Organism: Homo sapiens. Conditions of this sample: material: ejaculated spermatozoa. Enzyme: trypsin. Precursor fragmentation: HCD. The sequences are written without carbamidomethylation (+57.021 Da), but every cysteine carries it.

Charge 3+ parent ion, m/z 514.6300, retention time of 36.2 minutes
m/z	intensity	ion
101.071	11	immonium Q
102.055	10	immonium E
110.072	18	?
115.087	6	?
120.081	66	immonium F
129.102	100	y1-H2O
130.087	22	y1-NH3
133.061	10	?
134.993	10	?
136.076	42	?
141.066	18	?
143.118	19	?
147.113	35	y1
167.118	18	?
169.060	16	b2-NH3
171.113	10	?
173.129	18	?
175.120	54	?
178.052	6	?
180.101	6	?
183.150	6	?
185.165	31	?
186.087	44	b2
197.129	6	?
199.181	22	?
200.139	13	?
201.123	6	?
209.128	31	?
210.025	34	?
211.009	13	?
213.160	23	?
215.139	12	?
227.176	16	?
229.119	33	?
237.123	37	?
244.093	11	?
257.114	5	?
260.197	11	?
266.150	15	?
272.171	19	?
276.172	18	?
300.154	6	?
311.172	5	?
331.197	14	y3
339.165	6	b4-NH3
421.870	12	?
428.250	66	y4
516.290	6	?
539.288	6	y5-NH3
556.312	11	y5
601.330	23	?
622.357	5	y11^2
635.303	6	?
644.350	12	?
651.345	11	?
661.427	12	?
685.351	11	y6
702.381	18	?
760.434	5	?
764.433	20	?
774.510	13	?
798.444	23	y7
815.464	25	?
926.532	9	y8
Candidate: ANLGIFKIEQPPSK
Posterior probability: 0.99
Calculated monoisotopic mass: 1540.8613 Da
Share of listed intensity explained: 37%
Cleavages seen: 9 of 13